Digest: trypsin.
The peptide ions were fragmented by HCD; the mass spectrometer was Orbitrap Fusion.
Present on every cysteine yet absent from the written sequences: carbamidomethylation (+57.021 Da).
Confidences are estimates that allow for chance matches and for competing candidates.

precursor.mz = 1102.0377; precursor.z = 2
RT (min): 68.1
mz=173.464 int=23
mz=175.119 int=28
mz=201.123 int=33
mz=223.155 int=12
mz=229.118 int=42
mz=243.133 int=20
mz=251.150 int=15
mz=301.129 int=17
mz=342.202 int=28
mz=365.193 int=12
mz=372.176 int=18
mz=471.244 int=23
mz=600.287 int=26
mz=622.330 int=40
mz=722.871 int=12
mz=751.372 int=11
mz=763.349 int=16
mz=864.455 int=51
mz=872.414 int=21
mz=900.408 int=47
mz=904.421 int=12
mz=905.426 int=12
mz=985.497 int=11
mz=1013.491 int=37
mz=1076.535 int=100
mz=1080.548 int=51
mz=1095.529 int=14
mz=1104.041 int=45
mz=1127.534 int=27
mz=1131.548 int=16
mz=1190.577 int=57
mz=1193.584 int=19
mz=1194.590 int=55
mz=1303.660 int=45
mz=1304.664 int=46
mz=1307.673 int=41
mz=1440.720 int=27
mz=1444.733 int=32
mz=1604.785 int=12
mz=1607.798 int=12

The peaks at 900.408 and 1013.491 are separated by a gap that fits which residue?
The two peaks differ by 113.083; this matches leucine or isoleucine (L/I), residue mass 113.084.

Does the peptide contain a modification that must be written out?
No modifications to list.

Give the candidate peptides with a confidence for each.
DLIEEYHLNPDLEGYNLR
Est. probability: 0.99
Runners-up: none

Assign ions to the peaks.
175.119 -> y1 | 201.123 -> a2 | 223.155 -> internal HL-CO | 229.118 -> b2 | 243.133 -> internal IE | 251.150 -> internal HL | 301.129 -> internal YH | 342.202 -> b3 | 365.193 -> internal HLN | 372.176 -> internal IEE | 471.244 -> b4 | 600.287 -> b5 | 622.330 -> y5 | 751.372 -> y6 | 763.349 -> b6 | 864.455 -> y7 | 872.414 -> a7 | 900.408 -> b7 | 985.497 -> a8 | 1013.491 -> b8 | 1076.535 -> y9 | 1127.534 -> b9 | 1190.577 -> y10 | 1303.660 -> y11 | 1304.664 -> y11 iso1 | 1440.720 -> y12

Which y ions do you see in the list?
y1, y5, y6, y7, y9, y10, y11 and y12.

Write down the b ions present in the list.
b2, b3, b4, b5, b6, b7, b8 and b9.